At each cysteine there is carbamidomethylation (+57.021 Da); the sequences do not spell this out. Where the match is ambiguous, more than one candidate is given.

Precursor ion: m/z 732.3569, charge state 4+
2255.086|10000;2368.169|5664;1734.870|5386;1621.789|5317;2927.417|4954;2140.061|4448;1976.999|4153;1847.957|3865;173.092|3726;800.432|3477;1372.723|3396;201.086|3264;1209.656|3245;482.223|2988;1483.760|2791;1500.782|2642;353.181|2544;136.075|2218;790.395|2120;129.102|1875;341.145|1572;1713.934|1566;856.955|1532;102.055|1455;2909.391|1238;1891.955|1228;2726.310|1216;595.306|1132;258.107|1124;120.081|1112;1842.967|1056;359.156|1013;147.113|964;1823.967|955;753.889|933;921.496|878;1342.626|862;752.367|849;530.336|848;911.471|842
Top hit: AEDGSVIDYELIDQDARDLYDAGVKR
Chance of being right: 90%
Modifications: none
Elemental formula: C125H196N34O47
Intensity explained: 54%
Source protein: Annexin A2 (ANXA2, P07355)
Order not fixed by the main ion series: A1-E2, D3-V6, Q14-D21, A22-R26
Peak identities:
530.34 y5
753.89 y13^2
1621.79 y14
1734.87 y15
1847.96 y16
1977.00 y17
2140.06 y18
2255.09 y19
752.37 y19^3
2368.17 y20
2726.31 y24
201.09 b2
173.09 a2
359.16 internal-DGSV
102.06 imm(E)
136.08 imm(Y)

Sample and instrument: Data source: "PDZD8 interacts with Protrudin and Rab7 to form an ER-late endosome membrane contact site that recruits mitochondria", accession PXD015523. Species: Homo sapiens. Protein cleavage by trypsin. Spectrometer: Q Exactive Plus. Fragments with a clear isotope pattern were recalculated as singly charged ions.